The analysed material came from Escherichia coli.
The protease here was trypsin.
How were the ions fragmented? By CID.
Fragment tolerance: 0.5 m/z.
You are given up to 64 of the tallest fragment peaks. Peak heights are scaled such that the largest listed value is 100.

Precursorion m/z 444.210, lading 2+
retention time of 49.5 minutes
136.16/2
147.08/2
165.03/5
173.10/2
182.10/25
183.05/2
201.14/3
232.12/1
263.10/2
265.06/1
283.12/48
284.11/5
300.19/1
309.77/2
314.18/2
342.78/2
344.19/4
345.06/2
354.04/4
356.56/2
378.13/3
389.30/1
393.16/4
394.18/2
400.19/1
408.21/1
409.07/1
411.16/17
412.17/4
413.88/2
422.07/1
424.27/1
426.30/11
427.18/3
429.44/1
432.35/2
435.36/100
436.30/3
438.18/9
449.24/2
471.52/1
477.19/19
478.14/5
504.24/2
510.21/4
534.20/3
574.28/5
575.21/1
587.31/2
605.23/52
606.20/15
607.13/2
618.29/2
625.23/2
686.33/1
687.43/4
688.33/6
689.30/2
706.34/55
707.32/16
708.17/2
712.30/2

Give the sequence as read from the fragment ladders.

The precursor m/z of 444.210 at charge 2+ translates to a neutral mass of 886.405 Da.

Starting from water plus a proton (19.018), the y series reads from the C-terminus:
y1 182.10: +163.08 = Y
y2 283.12: +101.02 = T
y3 354.04: +70.92 = A
y4 411.16: +57.12 = G
y5 510.21: +99.05 = V
MH+ minus the last y ion: 377.20 = a gap, not read here

The b-ion series, read from the N-terminus, with a start of 1.007 (one proton):
b2 263.10: +262.09 = a gap that could be D + F, or D + M(+15.99), or M + M, or V + Y
b3 378.13: +115.03 = D
b4 477.19: +99.06 = V
b5 534.20: +57.01 = G
b6 605.23: +71.03 = A
b7 706.34: +101.11 = T
Mass difference, last b ion to MH+ minus H2O: 163.06 = Y

What the steps support is [262.09]DVGATY; they leave the rest open.

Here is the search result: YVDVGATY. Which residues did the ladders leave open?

Gap 262.09 -> YV (262.132)
Its calculated mass is 886.407 Da, and the precursor gives 886.405.

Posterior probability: 0.99
Annotation:
y1 +Y: 182.10
y2 +T: 283.12
y3 +A: 354.04
y4 +G: 411.16
y5 +V: 510.21
b2 +YV: 263.10
b3 +D: 378.13
b4 +V: 477.19
b5 +G: 534.20
b6 +A: 605.23
b7 +T: 706.34
y1-NH3: 165.03
y4-H2O: 393.16
b7-H2O: 688.33
a4: 449.24
precursor-H2O^2: 435.36
y4-H2O+i: 394.18
y4+i: 412.17
b4+i: 478.14
b6+i: 606.20
b7-H2O+i: 689.30
b7+i: 707.32